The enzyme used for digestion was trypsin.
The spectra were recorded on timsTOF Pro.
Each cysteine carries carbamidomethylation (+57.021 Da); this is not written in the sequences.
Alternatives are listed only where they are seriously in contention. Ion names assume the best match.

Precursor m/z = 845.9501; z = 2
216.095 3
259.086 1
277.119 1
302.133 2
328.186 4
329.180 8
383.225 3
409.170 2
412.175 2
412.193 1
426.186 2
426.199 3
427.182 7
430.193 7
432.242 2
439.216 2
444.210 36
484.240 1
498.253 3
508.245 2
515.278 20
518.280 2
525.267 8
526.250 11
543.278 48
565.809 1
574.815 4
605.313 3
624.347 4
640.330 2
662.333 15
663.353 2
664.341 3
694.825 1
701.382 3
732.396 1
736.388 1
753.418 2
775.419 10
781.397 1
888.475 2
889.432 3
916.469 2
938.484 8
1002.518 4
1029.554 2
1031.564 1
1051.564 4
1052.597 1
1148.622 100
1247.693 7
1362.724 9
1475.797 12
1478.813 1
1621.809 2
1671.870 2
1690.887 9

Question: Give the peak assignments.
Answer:
518.280 → y(4)
605.313 → y(5) +S
662.333 → y(6) +G
775.419 → y(7) +I
938.484 → y(8) +Y
1051.564 → y(9) +L
1148.622 → y(10) +P
574.815 → y(10)^2+
1247.693 → y(11) +V
624.347 → y(11)^2+
1362.724 → y(12) +D
1475.797 → y(13) +I
216.095 → b(2) +SQ
329.180 → b(3) +I
444.210 → b(4) +D
543.278 → b(5) +V
640.330 → b(6) +P
753.418 → b(7) +L
916.469 → b(8) +Y
1029.554 → b(9) +I
565.809 → y(10)-H2O^2+
426.199 → b(4)-H2O
427.182 → b(4)-NH3
525.267 → b(5)-H2O
526.250 → b(5)-NH3
736.388 → b(7)-NH3
515.278 → a(5)
1690.887 → parent
328.186 → int. IDV

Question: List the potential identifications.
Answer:
  SQIDVPLYIGSEEIK, confident

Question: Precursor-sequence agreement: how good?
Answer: m/z (calc) = 845.9485; error = +1.8 ppm.

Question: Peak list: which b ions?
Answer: b2, b3, b4, b5, b6, b7, b8 and b9.

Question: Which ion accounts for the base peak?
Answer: m/z: 1148.622 | Ion: y(10) | Description: the last 10 residues (PLYIGSEEIK), charge 1+

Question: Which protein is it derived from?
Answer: L-glutamate gamma-semialdehyde dehydrogenase (SAMN05444388_101152, A0A1M5FX64), residues 39 to 53.